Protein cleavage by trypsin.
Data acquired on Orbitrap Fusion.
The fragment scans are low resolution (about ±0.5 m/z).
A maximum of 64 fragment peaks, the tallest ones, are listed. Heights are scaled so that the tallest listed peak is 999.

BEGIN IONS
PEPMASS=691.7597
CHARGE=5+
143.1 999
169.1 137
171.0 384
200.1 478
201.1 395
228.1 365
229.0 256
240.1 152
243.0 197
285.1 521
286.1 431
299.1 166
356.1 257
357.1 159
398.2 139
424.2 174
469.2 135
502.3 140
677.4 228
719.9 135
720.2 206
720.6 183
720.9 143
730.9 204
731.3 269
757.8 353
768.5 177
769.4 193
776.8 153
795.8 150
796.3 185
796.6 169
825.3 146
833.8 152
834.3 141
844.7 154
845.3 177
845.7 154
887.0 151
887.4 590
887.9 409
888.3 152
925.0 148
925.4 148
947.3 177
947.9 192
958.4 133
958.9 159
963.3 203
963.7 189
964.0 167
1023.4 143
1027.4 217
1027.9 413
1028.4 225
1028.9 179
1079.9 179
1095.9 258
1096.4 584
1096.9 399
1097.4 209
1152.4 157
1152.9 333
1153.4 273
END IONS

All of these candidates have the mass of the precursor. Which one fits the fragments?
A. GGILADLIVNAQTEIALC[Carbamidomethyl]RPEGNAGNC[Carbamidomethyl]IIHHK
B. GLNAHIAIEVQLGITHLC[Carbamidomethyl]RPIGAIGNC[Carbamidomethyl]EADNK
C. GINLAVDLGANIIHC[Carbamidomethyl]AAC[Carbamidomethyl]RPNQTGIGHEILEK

Choose C, GINLAVDLGANIIHC[Carbamidomethyl]AAC[Carbamidomethyl]RPNQTGIGHEILEK. Matched ions (b and y): 1 for A, 12 for B and 19 for C.

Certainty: 99%
Fragment annotation: 143.1 a2; 171.0 b2; 285.1 b3; 398.2 b4; 469.2 b5; 502.3 y4; 731.3 y19+++; 768.5 y6; 796.3 b8 or y14++; 825.3 y7; 887.4 y24+++; 925.0 y25+++; 947.9 y17++; 963.3 y26+++; 1027.9 y18++; 1095.9 y19++ or y30+++; 1096.4 y10; 1152.9 y20++